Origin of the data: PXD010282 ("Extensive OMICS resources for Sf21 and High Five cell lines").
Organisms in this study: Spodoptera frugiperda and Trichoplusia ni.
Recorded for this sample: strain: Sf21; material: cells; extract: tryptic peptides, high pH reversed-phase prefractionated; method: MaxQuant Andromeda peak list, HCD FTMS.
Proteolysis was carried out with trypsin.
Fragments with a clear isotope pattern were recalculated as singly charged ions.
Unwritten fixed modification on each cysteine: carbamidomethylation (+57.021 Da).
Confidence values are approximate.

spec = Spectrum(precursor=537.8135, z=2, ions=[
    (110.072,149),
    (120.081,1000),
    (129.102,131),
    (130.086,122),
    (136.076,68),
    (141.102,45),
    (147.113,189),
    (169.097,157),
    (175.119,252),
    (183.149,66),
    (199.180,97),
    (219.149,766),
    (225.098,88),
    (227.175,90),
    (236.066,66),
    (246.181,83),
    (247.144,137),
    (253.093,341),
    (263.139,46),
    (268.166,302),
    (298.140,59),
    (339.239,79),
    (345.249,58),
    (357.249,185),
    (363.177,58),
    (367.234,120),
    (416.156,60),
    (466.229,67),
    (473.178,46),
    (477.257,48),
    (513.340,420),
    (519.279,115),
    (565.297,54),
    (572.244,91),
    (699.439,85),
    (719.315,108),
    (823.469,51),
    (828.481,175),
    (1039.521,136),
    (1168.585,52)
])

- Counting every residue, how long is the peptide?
  It contains 10 residues.

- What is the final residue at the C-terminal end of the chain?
  The residue is lysine (K).

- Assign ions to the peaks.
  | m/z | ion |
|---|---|
| 147.113 | y1+ +K |
| 246.181 | y2+ +V |
| 345.249 | y3+ +V |
| 513.340 | y5+ +PA |
| 699.439 | y7+ +SV |
| 828.481 | y8+ +E |
| 247.144 | b2+ +FV |
| 129.102 | y1-H2O+ |
| 130.086 | y1-NH3+ |
| 219.149 | a2+ |
| 141.102 | int. PA-CO |
| 169.097 | int. PA |
| 268.166 | int. VPA |
| 367.234 | int. VPAV |
| 120.081 | imm F |

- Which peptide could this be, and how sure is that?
  FVESVPAVVK (0.99)

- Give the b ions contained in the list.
  b2.

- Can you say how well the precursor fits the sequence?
  theoretical_mz=537.8133; error=+0.3 ppm.